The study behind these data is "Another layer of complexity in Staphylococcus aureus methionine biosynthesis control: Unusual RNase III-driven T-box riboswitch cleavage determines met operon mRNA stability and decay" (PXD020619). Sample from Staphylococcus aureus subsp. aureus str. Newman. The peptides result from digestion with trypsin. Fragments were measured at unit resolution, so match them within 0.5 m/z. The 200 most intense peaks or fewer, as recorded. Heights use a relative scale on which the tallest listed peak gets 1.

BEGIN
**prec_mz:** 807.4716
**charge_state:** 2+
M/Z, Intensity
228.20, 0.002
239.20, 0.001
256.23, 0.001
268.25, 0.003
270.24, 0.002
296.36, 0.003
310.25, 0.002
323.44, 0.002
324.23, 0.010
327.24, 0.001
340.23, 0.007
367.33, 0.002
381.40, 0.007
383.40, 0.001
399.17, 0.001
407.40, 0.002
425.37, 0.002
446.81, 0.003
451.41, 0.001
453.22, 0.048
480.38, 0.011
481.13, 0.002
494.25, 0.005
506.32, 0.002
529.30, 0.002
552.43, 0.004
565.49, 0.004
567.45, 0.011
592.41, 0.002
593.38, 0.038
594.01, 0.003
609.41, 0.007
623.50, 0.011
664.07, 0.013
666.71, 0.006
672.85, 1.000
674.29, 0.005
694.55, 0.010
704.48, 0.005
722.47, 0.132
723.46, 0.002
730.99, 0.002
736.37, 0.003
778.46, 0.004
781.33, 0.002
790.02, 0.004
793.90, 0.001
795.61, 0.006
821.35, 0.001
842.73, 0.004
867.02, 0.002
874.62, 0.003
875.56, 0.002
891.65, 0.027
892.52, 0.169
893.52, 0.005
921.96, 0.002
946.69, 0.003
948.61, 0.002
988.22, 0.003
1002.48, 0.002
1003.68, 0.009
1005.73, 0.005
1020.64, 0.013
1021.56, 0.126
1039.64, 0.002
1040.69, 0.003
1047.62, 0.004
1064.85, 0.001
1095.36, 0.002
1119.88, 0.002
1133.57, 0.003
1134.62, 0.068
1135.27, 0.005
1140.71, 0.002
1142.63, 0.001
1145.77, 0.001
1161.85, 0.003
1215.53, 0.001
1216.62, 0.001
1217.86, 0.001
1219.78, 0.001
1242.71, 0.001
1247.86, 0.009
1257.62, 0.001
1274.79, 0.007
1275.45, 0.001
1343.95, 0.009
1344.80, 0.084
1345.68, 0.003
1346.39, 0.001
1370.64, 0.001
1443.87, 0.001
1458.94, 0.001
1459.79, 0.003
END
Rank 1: GLVPIIEPEVNINAK(+8)
Certainty: good, 90%
Other candidates: none in contention
Modifications: a heavy SILAC label on K15
Monoisotopic mass: 1612.9280 Da
Mass error: +0.4 ppm
Explained intensity: 84%
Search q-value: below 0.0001
Protein match: Fructose-bisphosphate aldolase class 1 (fda, A6QK93)
Organism: Staphylococcus aureus
Neutral mass: 1612.929 Da
Labelled peaks: 453.22: y4; 593.38: b6; 672.85: y12^2; 722.47: b7; 723.46: b7 iso1; 892.52: y8; 893.52: y8 iso1; 1021.56: y9; 1134.62: y10; 1344.80: y12; 1345.68: y12 iso1